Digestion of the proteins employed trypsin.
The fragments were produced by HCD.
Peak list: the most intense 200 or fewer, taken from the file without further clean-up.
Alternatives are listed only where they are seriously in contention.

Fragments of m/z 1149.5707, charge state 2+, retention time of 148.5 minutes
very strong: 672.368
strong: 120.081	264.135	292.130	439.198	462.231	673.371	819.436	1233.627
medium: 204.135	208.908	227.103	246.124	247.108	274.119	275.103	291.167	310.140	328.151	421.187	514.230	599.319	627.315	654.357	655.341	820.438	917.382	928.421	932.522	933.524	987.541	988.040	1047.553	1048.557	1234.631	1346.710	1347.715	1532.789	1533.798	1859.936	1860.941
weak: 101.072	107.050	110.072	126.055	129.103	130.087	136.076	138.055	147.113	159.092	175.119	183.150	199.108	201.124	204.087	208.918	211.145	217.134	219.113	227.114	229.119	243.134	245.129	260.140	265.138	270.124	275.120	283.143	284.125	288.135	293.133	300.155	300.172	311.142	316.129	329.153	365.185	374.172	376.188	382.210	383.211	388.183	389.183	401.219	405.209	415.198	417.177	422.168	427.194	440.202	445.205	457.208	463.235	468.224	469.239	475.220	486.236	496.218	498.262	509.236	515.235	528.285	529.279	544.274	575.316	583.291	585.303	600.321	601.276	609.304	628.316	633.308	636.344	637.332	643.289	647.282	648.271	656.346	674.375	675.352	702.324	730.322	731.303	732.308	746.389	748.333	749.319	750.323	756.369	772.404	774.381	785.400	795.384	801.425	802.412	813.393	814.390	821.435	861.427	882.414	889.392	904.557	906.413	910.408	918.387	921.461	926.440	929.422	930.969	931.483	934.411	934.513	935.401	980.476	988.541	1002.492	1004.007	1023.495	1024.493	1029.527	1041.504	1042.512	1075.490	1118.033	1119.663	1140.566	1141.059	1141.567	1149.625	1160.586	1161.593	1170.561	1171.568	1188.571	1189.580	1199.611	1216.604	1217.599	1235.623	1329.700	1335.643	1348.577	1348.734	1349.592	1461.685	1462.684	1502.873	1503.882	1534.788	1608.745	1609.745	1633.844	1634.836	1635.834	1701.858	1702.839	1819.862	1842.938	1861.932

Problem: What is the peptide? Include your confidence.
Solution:
- QYFPETWLWDLFPIGNSGK, 99%

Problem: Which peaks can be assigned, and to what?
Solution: y1+ at 147.113 | y2+ at 204.135 | y3+ at 291.167 | y4+ at 405.209 | y5+ at 462.231 | y6+ at 575.316 | y7+ at 672.368 | y8+ at 819.436 | y9+ at 932.522 | y10+ at 1047.553 | y11+ at 1233.627 | y12+ at 1346.710 | y13+ at 1532.789 | y14+ at 1633.844 | y16+ at 1859.936 | y17++ at 1004.007 | b2+ at 292.130 | b3+ at 439.198 | y1-H2O+ at 129.103 | y1-NH3+ at 130.087 | y4-NH3+ at 388.183 | y5-NH3+ at 445.205 | y7-H2O+ at 654.357 | y7-NH3+ at 655.341 | y8-H2O+ at 801.425 | y8-NH3+ at 802.412 | y11-NH3+ at 1216.604 | y16-H2O++ at 921.461 | b2-H2O+ at 274.119 | b2-NH3+ at 275.103 | b3-H2O+ at 421.187 | b3-NH3+ at 422.168 | b5-H2O+ at 647.282 | b5-NH3+ at 648.271 | b6-H2O+ at 748.333 | b6-NH3+ at 749.319 | b7-H2O+ at 934.411 | b7-NH3+ at 935.401 | b10-NH3+ at 1349.592 | b11-H2O+ at 1461.685 | b12-H2O+ at 1608.745 | b14-NH3+ at 1819.862 | a1+ at 101.072 | a2+ at 264.135 | p-H2O++ at 1140.566 | internal PI-CO at 183.150 | internal PE-CO at 199.108 | internal DL-CO at 201.124 | internal PI at 211.145 | internal FP-CO at 217.134 | internal PE at 227.103 | internal DL at 229.119 | internal FP at 245.129 | internal TW-CO at 260.140 | internal TW-H2O at 270.124 | internal YF-CO at 283.143 | internal TW at 288.135 | internal WL at 300.172 | internal PET-H2O at 310.140 | internal YF at 311.142 | internal PET at 328.151 | internal FPE at 374.172 | internal DLF at 376.188 | internal PIGN at 382.210 | internal TWL-H2O at 383.211 | internal TWL at 401.219 | internal LWD at 415.198 | internal ETW at 417.177 | internal PIGNS at 469.239 | internal FPET at 475.220 | internal PETW at 514.230 | internal LWDL at 528.285 | internal WLWD at 601.276 | internal PETWL at 627.315 | internal PETWLW at 813.393 | imm F at 120.081 | imm Y at 136.076 | imm W at 159.092 | a2+ M+1 at 265.138 | b2-H2O+ M+1 at 275.120 | b2+ M+1 at 293.133 | internal PET M+1 at 329.153 | b3+ M+1 at 440.202 | y5+ M+1 at 463.235 | internal PETW M+1 at 515.235 | internal PETWL M+1 at 628.316 | y7-NH3+ M+1 at 656.346 | y7+ M+1 at 673.371 | y7+ M+2 at 674.375 | b6-NH3+ M+1 at 750.323 | internal PETWLW M+1 at 814.390 | y8+ M+1 at 820.438 | y8+ M+2 at 821.435 | y9+ M+1 at 933.524 | y10+ M+1 at 1048.557 | p-H2O++ M+1 at 1141.059 | p-H2O++ M+2 at 1141.567 | y11-NH3+ M+1 at 1217.599 | y11+ M+1 at 1234.631 | y12+ M+1 at 1347.715 | b11-H2O+ M+1 at 1462.684 | y13+ M+1 at 1533.798 | b12-H2O+ M+1 at 1609.745 | y14+ M+1 at 1634.836 | y14+ M+2 at 1635.834 | y16+ M+1 at 1860.941 | y16+ M+2 at 1861.932

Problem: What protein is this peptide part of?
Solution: Alpha-2-macroglobulin-like protein 1 (A2ML1, A8K2U0), residues 731 to 749.

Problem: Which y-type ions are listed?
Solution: y1, y2, y3, y4, y5, y6, y7, y8, y9, y10, y11, y12, y13, y14, y16 and y17.

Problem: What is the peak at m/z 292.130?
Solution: The ion at m/z 292.130 is b2+, corresponding to the first 2 residues (QY), charge 1+.

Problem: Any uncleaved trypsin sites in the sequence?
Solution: The peptide contains none.